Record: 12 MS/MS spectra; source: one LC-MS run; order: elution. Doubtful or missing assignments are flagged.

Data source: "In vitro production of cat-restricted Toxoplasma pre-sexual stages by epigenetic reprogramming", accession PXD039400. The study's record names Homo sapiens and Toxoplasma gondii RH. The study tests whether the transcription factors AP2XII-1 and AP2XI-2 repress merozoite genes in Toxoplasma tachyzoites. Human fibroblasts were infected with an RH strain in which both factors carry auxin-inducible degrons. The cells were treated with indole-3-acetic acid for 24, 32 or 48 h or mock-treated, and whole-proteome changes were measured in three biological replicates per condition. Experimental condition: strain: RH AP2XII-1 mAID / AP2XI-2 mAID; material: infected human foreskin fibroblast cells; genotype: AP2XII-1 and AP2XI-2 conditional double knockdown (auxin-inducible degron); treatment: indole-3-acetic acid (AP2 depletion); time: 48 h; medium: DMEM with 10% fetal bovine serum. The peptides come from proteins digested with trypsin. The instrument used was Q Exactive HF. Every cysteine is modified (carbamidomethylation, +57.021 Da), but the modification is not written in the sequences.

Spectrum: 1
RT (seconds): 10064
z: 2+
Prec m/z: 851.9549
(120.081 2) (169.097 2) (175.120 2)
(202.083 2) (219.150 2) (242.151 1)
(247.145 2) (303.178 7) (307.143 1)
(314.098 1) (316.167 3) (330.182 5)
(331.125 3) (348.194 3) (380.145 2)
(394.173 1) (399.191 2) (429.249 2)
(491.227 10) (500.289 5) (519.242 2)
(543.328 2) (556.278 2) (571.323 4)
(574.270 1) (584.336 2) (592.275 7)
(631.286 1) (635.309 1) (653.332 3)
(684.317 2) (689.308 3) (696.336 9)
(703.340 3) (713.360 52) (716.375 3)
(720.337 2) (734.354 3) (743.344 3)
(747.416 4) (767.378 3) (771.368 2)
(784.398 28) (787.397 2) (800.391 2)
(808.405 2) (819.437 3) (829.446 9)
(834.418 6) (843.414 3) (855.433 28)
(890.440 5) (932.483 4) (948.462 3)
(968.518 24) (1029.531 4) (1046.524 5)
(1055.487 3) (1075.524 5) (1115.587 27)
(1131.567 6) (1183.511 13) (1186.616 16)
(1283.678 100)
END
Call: VFTAPAFLAAPPTDGAR as its M+1 isotope (near certain)
Assigned peaks: 175.120 [y1]; 303.178 [y3]; 713.360 [y7]; 784.398 [y8]; 855.433 [y9]; 968.518 [y10]; 1115.587 [y11]; 1186.616 [y12]; 1283.678 [y13]; 247.145 [b2]; 348.194 [b3]; 696.336 [y7-NH3]; 330.182 [b3-H2O]; 716.375 [b7-H2O]; 219.150 [a2]; 169.097 [int AP]; 316.167 [int PAF]; 429.249 [int PAFL]; 500.289 [int PAFLA]; 571.323 [int PAFLAA]; 120.081 [Imm-F]

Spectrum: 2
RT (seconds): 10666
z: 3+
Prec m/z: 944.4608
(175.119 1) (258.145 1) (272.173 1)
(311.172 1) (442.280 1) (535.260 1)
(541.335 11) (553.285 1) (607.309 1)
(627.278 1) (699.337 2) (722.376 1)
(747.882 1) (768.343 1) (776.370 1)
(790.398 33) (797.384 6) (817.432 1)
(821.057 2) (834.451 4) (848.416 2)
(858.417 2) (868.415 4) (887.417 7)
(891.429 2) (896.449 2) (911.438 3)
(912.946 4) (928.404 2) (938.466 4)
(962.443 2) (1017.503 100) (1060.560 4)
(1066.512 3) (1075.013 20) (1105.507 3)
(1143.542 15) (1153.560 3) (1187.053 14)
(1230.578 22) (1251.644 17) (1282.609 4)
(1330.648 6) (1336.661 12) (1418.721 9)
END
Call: VASLSSHDPLEDSRPFEEANVVFER as its M+1 isotope (very likely)
Assigned peaks: 175.119 [y1]; 834.451 [y7]; 1336.661 [y11]; 790.398 [y13++]; 1017.503 [y17++]; 1075.013 [y18++]; 1143.542 [y19++]; 1187.053 [y20++]; 1230.578 [y21++]; 858.417 [y22+++]; 1330.648 [y23++]; 258.145 [b3]; 797.384 [b8]; 817.432 [y7-NH3]; 1066.512 [y18-NH3++]; 938.466 [parent-NH3+++]

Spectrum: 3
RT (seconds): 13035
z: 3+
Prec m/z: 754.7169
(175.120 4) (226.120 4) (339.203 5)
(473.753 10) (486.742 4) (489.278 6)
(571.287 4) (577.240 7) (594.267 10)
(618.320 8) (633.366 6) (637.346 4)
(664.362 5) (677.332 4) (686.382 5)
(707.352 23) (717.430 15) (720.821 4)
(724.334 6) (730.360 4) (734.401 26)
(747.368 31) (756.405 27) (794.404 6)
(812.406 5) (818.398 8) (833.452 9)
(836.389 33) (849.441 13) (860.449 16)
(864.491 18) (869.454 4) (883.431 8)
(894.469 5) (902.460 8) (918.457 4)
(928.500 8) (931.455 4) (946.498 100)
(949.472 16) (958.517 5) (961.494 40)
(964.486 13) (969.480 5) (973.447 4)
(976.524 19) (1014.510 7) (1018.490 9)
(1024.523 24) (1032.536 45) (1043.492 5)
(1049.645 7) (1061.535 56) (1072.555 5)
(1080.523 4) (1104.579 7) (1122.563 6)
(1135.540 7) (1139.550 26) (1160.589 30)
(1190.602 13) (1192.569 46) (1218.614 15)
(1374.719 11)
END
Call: NSVAQATASAAASVATIEEASGVR as its M+1 isotope (very likely)
Assigned peaks: 175.120 [y1]; 489.278 [y5]; 618.320 [y6]; 747.368 [y7]; 860.449 [y8]; 961.494 [y9]; 1032.536 [y10]; 571.287 [b6]; 1014.510 [y10-H2O]; 883.431 [b10-H2O]

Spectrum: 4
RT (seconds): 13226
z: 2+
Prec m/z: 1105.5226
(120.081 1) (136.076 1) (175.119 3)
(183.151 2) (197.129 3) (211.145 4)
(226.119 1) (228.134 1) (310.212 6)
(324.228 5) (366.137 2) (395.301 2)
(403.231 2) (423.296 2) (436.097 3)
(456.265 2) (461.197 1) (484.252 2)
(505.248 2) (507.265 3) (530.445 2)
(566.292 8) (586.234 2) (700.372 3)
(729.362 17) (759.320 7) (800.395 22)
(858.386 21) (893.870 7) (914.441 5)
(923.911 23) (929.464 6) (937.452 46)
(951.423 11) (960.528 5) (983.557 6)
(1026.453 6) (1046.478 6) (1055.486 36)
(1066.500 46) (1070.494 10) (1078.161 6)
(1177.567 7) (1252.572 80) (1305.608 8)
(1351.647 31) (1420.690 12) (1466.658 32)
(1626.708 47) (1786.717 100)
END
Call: VPLLCCDVWEHAYYLDR as its M+1 isotope (near certain)
Assigned peaks: 175.119 [y1]; 403.231 [y3]; 566.292 [y4]; 729.362 [y5]; 800.395 [y6]; 937.452 [y7]; 1066.500 [y8]; 1252.572 [y9]; 1351.647 [y10]; 1466.658 [y11]; 1626.708 [y12]; 1786.717 [y13]; 893.870 [y13++]; 1055.486 [y16++]; 197.129 [b2]; 310.212 [b3]; 423.296 [b4]; 858.386 [b7]; 1046.478 [y16-H2O++]; 951.423 [b15-H2O++]; 395.301 [a4]; 183.151 [int PL-CO]; 211.145 [int PL]; 324.228 [int PLL]; 436.097 [int CCD]; 759.320 [int PLLCCD]; 136.076 [Imm-Y]

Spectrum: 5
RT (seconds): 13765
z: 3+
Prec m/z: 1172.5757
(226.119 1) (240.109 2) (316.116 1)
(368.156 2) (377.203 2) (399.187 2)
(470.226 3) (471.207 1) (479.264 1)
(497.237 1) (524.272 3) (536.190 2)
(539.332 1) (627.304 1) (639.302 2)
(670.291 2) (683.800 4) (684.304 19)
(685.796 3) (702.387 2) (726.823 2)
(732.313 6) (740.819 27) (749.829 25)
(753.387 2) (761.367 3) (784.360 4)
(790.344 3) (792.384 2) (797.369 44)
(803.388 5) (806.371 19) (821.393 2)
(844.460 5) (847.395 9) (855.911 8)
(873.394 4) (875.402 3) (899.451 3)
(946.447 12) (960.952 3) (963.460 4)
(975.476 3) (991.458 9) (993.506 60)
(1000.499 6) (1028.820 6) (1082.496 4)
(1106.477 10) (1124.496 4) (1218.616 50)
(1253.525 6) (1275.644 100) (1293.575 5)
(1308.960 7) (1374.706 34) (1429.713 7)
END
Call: QQQLEGHAACFNNIVIDEAVGPQPVICFTEK as its M+3 isotope (very likely)
Assigned peaks: 377.203 [y3]; 524.272 [y4]; 684.304 [y5]; 993.506 [y8]; 1218.616 [y10]; 1275.644 [y11]; 1374.706 [y12]; 627.304 [b5]; 821.393 [b7]; 963.460 [b9]; 749.829 [b13++]; 806.371 [b14++]; 855.911 [b15++]; 368.156 [b3-NH3]; 803.388 [b7-H2O]; 875.402 [b8-NH3]; 946.447 [b9-NH3]; 1106.477 [b10-NH3]; 1253.525 [b11-NH3]; 683.800 [b12-H2O++]; 740.819 [b13-H2O++]; 797.369 [b14-H2O++]; 847.395 [b15-NH3++]; 960.952 [b17-H2O++]; 226.119 [int PQ]; 316.116 [int DEA]; 536.190 [int CFNN]

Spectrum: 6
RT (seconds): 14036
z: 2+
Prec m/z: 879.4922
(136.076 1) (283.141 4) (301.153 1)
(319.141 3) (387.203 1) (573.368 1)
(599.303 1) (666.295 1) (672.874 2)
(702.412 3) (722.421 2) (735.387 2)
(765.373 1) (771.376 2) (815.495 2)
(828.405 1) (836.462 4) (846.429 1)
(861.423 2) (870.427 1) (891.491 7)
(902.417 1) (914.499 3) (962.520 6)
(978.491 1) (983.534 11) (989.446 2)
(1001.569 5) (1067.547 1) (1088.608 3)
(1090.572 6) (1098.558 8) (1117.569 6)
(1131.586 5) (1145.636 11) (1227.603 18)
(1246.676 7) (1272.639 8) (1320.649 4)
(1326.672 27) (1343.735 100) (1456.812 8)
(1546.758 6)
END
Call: ATQLPTGSWLEVSVLR as its M+1 isotope (near certain)
Assigned peaks: 573.368 [y5]; 702.412 [y6]; 815.495 [y7]; 1001.569 [y8]; 1088.608 [y9]; 1145.636 [y10]; 1246.676 [y11]; 1343.735 [y12]; 1456.812 [y13]; 301.153 [b3]; 283.141 [b3-H2O]; 387.203 [int SWL]

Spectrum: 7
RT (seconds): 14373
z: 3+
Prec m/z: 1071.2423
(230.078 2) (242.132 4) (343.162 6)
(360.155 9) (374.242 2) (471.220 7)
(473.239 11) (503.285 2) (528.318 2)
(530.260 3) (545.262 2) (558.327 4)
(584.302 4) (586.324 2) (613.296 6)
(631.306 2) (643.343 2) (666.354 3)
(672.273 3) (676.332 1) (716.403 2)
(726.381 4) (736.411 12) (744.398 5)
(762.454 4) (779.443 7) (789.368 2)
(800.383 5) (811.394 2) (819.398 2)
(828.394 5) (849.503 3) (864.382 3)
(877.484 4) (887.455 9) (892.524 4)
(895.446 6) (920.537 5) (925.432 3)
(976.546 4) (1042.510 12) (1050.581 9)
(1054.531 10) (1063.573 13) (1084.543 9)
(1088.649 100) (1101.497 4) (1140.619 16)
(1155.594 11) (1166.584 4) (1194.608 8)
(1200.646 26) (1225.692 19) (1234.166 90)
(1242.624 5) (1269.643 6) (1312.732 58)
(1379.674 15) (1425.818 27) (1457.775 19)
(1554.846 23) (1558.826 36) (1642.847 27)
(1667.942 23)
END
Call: LPFDLGTPGVDSSEKLEISHPVILYQTVR as its M+1 isotope (near certain)
Assigned peaks: 503.285 [y4]; 666.354 [y5]; 779.443 [y6]; 892.524 [y7]; 1088.649 [y9]; 1225.692 [y10]; 1312.732 [y11]; 1425.818 [y12]; 1554.846 [y13]; 1667.942 [y14]; 1234.166 [y22++]; 473.239 [b4]; 586.324 [b5]; 643.343 [b6]; 744.398 [b7]; 726.381 [b7-H2O]; 558.327 [a5]; 360.155 [int PFD]; 530.260 [int PFDLG]; 631.306 [int PFDLGT]

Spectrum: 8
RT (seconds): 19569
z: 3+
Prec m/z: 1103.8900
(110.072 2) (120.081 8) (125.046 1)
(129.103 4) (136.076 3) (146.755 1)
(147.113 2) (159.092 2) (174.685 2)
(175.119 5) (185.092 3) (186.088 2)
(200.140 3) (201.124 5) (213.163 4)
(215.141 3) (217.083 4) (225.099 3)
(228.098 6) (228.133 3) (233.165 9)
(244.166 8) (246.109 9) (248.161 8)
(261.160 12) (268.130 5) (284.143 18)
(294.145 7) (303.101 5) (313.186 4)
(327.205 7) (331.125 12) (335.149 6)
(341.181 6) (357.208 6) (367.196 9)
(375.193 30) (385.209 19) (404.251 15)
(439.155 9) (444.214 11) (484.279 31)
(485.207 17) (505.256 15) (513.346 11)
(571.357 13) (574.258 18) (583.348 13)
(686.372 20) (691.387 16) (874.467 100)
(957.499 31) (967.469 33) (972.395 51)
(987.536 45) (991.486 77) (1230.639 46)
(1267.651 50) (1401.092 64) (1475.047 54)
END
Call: FLSENLPSTVVVLTDDSMEGWISTDAQKPK as its M+2 isotope (likely); else FLSEN(+0.98)LPSTVVVLTDDSMEGWISTDAQKPK as its M+1 isotope (long shot)
Assigned peaks for the leading candidate: 147.113 [y1]; 244.166 [y2]; 571.357 [y5]; 686.372 [y6]; 874.467 [y8]; 987.536 [y9]; 1230.639 [y11]; 261.160 [b2]; 129.103 [y1-H2O]; 385.209 [y7-H2O++]; 574.258 [b5-NH3]; 233.165 [a2]; 331.125 [int SEN]; 484.279 [int PSTVV]; 583.348 [int PSTVVV]; 120.081 [Imm-F]; 159.092 [Imm-W]

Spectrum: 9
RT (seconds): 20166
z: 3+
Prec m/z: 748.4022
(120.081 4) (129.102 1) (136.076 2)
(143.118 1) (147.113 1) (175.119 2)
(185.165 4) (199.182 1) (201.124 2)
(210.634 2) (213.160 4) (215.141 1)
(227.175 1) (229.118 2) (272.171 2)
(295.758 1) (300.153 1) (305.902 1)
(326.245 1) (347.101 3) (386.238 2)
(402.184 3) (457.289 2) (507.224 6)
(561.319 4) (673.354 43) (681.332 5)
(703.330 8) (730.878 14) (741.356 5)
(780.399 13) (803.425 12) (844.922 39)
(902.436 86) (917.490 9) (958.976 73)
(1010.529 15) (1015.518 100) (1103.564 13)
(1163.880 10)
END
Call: IVILDEVDAMTEAAQQALRR as its M+1 isotope (very likely)
Assigned peaks: 175.119 [y1]; 386.238 [y6++]; 673.354 [y12++]; 730.878 [y13++]; 780.399 [y14++]; 844.922 [y15++]; 902.436 [y16++]; 958.976 [y17++]; 1015.518 [y18++]; 213.160 [b2]; 326.245 [b3]; 185.165 [a2]; 199.182 [int IL-CO]; 201.124 [int LD-CO]; 227.175 [int IL]; 229.118 [int LD]

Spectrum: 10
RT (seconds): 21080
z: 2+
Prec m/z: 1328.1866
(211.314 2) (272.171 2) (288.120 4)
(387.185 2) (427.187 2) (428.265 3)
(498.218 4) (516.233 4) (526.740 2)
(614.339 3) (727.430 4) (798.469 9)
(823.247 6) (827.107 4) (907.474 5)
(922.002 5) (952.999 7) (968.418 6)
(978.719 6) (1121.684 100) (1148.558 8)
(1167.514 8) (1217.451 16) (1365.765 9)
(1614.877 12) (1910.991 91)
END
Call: EVSEAVQPAETFEDPLLALWGVPR as its M+2 isotope (very likely)
Assigned peaks: 272.171 [y2]; 428.265 [y4]; 614.339 [y5]; 727.430 [y6]; 798.469 [y7]; 1121.684 [y10]; 1365.765 [y12]; 907.474 [y16++]; 1910.991 [y17]; 516.233 [b5]; 427.187 [b4-H2O]; 498.218 [b5-H2O]; 288.120 [int SEA]

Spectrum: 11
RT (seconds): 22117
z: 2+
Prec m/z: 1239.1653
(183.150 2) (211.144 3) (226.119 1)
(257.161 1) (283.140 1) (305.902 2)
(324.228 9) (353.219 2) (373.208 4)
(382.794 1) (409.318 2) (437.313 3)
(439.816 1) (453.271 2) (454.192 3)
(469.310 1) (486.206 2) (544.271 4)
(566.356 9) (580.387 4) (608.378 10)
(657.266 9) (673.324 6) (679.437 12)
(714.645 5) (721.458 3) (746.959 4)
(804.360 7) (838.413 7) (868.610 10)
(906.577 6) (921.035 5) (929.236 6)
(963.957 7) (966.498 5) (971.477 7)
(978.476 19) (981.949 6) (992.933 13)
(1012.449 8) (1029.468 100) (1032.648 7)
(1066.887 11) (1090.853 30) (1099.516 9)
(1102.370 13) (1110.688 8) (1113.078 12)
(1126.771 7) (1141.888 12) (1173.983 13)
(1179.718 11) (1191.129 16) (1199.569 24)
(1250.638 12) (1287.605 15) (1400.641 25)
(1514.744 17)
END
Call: AGGVPLLIELINSGLPQMEGNPEK as its M+1 isotope (very likely)
Assigned peaks: 373.208 [y3]; 544.271 [y5]; 673.324 [y6]; 804.360 [y7]; 1029.468 [y9]; 1199.569 [y11]; 1400.641 [y13]; 608.378 [b7]; 721.458 [b8]; 1012.449 [y9-NH3]; 324.228 [int PLL]; 437.313 [int PLLI]; 566.356 [int PLLIE]; 657.266 [int PQMEGN]; 679.437 [int PLLIEL]

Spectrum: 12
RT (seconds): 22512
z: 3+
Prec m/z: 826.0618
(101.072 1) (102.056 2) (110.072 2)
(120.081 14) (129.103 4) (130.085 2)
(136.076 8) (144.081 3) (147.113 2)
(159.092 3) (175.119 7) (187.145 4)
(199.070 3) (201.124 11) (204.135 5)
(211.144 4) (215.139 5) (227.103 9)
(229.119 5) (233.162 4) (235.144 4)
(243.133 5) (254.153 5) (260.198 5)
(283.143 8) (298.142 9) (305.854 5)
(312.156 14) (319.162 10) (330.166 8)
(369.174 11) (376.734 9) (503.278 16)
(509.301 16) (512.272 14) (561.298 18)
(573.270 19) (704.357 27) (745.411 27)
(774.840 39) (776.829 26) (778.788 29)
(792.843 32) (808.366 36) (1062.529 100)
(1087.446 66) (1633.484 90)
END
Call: LSEIGGFIQEAIESYEM(+15.99)EIDGK as its M+2 isotope (very likely)
Assigned peaks: 147.113 [y1]; 204.135 [y2]; 319.162 [y3]; 201.124 [b2]; 330.166 [b3]; 704.357 [b7]; 129.103 [y1-H2O]; 130.085 [y1-NH3]; 312.156 [b3-H2O]; 101.072 [Imm-Q]; 102.056 [Imm-E]; 120.081 [Imm-F]; 136.076 [Imm-Y]